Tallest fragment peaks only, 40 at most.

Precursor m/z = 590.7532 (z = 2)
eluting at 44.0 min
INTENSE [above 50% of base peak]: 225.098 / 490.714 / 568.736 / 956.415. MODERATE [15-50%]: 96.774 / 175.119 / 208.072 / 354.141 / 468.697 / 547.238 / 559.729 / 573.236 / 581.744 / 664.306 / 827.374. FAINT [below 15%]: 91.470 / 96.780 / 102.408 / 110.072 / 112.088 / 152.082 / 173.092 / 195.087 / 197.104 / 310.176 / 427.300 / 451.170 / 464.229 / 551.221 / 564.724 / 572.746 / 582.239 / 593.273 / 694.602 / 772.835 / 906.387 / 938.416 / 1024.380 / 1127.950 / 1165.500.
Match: SHEYAEMASR
Match confidence: 90%
Modified residues: none; Calculated monoisotopic mass: 1179.4979 Da; Mass error: -5.1 ppm; Explained intensity: 48%; Backbone bonds with an ion: 7 of 9; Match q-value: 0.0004; Protein: Protein TraG (traG, P33790); Neutral mass: 1179.492 Da
Labelled peaks: 110.072 -> immonium H, 112.088 -> immonium R-NH3, 175.119 -> y1, 197.104 -> a2, 225.098 -> b2, 354.141 -> b3, 464.229 -> y4, 547.238 -> y9++, 582.239 -> p-NH3++, 593.273 -> y5, 664.306 -> y6, 827.374 -> y7, 956.415 -> y8

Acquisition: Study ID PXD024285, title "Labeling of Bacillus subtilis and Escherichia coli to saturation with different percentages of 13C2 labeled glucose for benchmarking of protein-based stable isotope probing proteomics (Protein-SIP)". Species in the dataset: Escherichia coli and Bacillus subtilis subsp. subtilis 6051-HGW. Cell pellets lysed in SDS/DTT buffer at 95 °C, FASP tryptic digestion; 400-800 ng peptides on C18 precolumn and 50 cm PepMap C18 column, 140 min gradient, Q Exactive Plus, MS1 resolution 70,000, data-dependent MS/MS. Recorded for this sample: strain: K12; material: cells; medium: M9 minimal medium with glucose; treatment: glucose-2-13C labeling; dose: 0% 13C2 glucose (natural abundance). The digest was prepared with trypsin. Measured on Q Exactive Plus (HCD).